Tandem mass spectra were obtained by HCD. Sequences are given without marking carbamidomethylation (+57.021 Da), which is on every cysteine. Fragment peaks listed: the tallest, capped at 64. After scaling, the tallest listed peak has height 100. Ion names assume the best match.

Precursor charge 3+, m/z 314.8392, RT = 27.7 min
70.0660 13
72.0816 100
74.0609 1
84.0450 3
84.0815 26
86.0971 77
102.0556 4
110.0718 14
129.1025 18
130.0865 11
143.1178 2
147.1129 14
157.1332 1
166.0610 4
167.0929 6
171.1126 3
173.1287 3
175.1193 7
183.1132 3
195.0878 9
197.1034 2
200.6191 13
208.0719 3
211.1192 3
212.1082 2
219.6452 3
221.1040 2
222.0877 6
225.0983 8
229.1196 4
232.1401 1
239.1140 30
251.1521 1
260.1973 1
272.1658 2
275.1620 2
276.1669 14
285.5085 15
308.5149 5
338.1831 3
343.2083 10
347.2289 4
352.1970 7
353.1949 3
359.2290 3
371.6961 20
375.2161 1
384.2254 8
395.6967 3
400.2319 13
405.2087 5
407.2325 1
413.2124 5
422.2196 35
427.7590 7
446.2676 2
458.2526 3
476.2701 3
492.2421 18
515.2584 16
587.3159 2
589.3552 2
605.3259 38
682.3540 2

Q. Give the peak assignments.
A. 175.1193 y1 +R | 276.1669 y2 +T | 405.2087 y3 +E | 492.2421 y4 +S | 605.3259 y5 +L | 371.6961 y6^2 +H | 422.2196 y7^2 +T | 338.1831 b3 +VTH | 587.3159 y5-H2O | 413.2124 y7-H2O^2 | 183.1132 b2-H2O | 173.1287 a2 | 211.1192 internal TH-CO | 221.1040 internal TH-H2O | 239.1140 internal TH | 251.1521 internal HL | 352.1970 internal THL | 72.0816 V immonium | 74.0609 T immonium | 84.0450 E-H2O immonium | 86.0971 L/I immonium | 102.0556 E immonium | 110.0718 H immonium

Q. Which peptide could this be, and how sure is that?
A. VTHLSETR (99%)

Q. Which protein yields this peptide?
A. Phosphatidylinositide phosphatase SAC2 (INPP5F, Q9Y2H2), residues 971 to 978.